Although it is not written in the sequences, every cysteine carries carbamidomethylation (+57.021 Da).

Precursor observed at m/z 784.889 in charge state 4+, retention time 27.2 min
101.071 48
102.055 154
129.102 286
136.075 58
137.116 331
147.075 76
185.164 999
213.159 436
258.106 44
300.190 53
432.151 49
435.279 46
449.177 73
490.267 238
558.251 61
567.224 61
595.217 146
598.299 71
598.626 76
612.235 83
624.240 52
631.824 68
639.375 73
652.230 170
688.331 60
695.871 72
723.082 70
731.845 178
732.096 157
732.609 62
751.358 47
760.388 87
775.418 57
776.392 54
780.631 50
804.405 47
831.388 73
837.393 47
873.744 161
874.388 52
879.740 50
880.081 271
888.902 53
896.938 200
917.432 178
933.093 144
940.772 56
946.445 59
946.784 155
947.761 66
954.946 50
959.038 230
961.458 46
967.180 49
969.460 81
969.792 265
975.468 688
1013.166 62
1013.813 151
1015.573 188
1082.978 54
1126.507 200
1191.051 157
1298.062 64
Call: VLSSIEQKSNEEGSEEKGPEVREYREK, fairly high, 90%
Formula: C131H214N38O51; Matched intensity: 55%; Bond coverage: 12 of 26; From protein: 14-3-3 protein sigma (SFN, P31947); Protein positions: 61-87; Species: Homo sapiens
Peak identities: {"490.267": "y7 2+", "631.824": "y10 2+", "695.871": "y11 2+", "760.388": "y12 2+", "896.938": "y15 2+", "598.299": "y15 3+", "961.458": "y16 2+", "1126.507": "y19 2+", "751.358": "y19 3+", "879.740": "y22 3+", "917.432": "y23 3+", "946.445": "y24 3+", "975.468": "y25 3+", "731.845": "y25 4+", "1013.166": "y26 3+", "213.159": "b2", "300.190": "b3", "129.102": "y1-H2O", "185.164": "a2", "780.631": "prec-NH3 4+", "258.106": "internal-EQ", "101.071": "imm Q", "102.055": "imm E", "136.075": "imm Y", "732.096": "y25 4+ isotope", "946.784": "y24 3+ isotope"}

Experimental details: The material is from Homo sapiens. The peptides result from digestion with trypsin. Ion dissociation was performed by HCD.